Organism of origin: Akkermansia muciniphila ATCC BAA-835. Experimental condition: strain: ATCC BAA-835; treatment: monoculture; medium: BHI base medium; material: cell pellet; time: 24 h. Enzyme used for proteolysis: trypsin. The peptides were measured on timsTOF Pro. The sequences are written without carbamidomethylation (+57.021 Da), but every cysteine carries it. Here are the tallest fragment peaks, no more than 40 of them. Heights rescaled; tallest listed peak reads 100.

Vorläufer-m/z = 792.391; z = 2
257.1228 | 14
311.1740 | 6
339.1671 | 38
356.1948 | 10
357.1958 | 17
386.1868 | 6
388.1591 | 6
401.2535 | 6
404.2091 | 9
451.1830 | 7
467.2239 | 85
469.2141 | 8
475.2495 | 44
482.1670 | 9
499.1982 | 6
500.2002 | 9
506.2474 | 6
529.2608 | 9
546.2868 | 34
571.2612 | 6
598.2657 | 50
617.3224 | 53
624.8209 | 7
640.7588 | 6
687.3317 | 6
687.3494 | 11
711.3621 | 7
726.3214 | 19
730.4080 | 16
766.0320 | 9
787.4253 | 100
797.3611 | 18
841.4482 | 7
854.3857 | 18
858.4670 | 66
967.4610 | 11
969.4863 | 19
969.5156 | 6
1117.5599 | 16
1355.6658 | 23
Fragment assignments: 257.1228 = internal-QQ, 311.1740 = a3, 339.1671 = b3, 356.1948 = internal-VQQ, 357.1958 = y7-NH3++, 404.2091 = y3, 467.2239 = b4, 475.2495 = y4, 529.2608 = y5-NH3, 546.2868 = y5, 598.2657 = b5, 617.3224 = y6, 687.3494 = y13++, 726.3214 = b6, 730.4080 = y7, 787.4253 = y8, 797.3611 = b7, 841.4482 = y9-NH3, 854.3857 = b8, 858.4670 = y9, 967.4610 = b9, 969.4863 = y10-NH3, 1117.5599 = y11, 1355.6658 = y13-H2O
Putative peptide: [-17.0265]-QVQQMQAGLAAAQEK
Certainty: firm
Could also be: n/a
Modified residues: cyclisation to pyroglutamate on the N-terminus | Monoisotopic mass: 1582.7773 Da | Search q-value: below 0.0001 | From protein: Nucleoid-associated protein Amuc_1227 (Amuc_1227, B2URG7) | Protein positions: 9-23 | Organism: Akkermansia muciniphila | Precursor neutral mass: 1582.767 Da